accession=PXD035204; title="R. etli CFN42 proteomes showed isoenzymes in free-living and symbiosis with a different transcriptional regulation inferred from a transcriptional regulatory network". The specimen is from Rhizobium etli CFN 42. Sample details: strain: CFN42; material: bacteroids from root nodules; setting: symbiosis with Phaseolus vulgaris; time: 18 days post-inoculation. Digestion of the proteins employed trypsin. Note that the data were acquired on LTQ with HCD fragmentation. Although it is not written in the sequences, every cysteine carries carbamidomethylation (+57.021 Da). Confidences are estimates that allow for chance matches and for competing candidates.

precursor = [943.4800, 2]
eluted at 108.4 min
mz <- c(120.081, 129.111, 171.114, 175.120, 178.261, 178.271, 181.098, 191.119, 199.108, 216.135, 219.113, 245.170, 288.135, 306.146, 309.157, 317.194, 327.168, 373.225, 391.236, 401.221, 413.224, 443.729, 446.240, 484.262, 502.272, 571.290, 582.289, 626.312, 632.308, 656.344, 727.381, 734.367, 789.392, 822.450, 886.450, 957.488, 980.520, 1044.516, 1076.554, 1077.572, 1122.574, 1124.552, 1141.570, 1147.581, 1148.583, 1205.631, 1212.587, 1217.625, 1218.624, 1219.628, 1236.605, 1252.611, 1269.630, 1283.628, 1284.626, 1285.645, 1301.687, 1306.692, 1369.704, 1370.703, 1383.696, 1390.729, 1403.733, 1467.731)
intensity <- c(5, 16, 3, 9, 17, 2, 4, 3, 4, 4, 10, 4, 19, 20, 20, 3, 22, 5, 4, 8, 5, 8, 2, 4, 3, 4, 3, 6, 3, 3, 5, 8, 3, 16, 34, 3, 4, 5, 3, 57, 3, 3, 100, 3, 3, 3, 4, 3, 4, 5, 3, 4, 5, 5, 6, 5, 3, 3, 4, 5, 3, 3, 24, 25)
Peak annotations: 175.120 = y1; 317.194 = y3; 446.240 = y4; 789.392 = y7; 886.450 = y8; 957.488 = y9; 1044.516 = y10; 1141.570 = y11; 571.290 = y11++; 1269.630 = y12; 1467.731 = y14; 734.367 = y14++; 219.113 = b2; 306.146 = b3; 822.450 = y8-CH4SO; 980.520 = y10-CH4SO; 1077.572 = y11-CH4SO; 1124.552 = y11-NH3; 1205.631 = y12-CH4SO; 1252.611 = y12-NH3; 626.312 = y12-H2O++; 1403.733 = y14-CH4SO; 288.135 = b3-H2O; 401.221 = b4-H2O; 727.381 = b7-H2O; 191.119 = a2; 171.114 = internal PT-CO; 181.098 = internal PT-H2O; 199.108 = internal PT; 309.157 = internal PTQ-H2O; 327.168 = internal PTQ; 582.289 = internal PTQPSA; 120.081 = imm. F
Candidate: FASLPTQPSAPPVM(ox)EAAR, 99%
Elemental formula: C83H132N22O26S; Calculated mass: 1884.9404 Da; Mass error: +2.7 ppm; Matched intensity: 75%; Bonds covered: 12 of 17; Protein match: Probable processing protease protein (RHE_CH00978, Q2KBJ7); Location: 206-223; Residues the ladder does not order: F1-A2, P5-T6, P12-M14